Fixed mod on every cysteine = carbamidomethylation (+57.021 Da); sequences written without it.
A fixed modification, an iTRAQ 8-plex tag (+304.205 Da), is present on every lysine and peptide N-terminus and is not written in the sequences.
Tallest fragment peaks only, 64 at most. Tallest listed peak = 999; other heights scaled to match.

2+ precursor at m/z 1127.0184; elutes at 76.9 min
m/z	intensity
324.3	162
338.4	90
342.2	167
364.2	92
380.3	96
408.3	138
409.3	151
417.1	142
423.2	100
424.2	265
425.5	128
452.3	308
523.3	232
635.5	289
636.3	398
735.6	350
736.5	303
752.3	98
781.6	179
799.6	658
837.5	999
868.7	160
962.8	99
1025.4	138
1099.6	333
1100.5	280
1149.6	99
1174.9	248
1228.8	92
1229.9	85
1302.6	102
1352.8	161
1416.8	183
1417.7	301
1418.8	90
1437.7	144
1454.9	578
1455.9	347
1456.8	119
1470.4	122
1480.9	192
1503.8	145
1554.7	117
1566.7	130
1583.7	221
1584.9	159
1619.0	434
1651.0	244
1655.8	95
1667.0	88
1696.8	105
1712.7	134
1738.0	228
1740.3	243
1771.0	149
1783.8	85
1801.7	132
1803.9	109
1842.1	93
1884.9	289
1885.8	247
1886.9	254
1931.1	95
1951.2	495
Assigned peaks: 635.5 [y5], 837.5 [y7], 1099.6 [y9], 1228.8 [y10], 1454.9 [y12], 1583.7 [y13], 452.3 [b1], 523.3 [b2], 799.6 [b4], 1416.8 [b9], 1503.8 [b10], 1619.0 [b11], 1437.7 [y12-17], 1566.7 [y13-17], 1712.7 [y14-18], 1783.8 [y15-18], 424.2 [a1], 1100.5 [y9 iso1], 1229.9 [y10 iso1], 1455.9 [y12 iso1], 1584.9 [y13 iso1]
ID: FAM[+15.9949]EPEEFDSDALREF
Estimated probability: 99%
Mods: oxidation on M3; Monoisotopic mass: 2252.0250 Da; Mass error: -1.2 ppm; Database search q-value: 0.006; Source protein: Protein disulfide-isomerase A4 (Pdia4, A6K0C9); Measured neutral mass: 2252.022 Da; Specificity: one end was not made by the enzyme; Order not shown by the fragments: P5-E6, F8-D9, A12-F16

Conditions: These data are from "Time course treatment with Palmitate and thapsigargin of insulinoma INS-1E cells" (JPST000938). The sample originates from Rattus rattus. Conditions of this sample: material: INS-1E insulinoma cells; strain: INS-1E. The sample was digested using trypsin. Run on LTQ Orbitrap Velos, fragmented with CID. Fragment masses are of low resolution, good to about 0.5 m/z.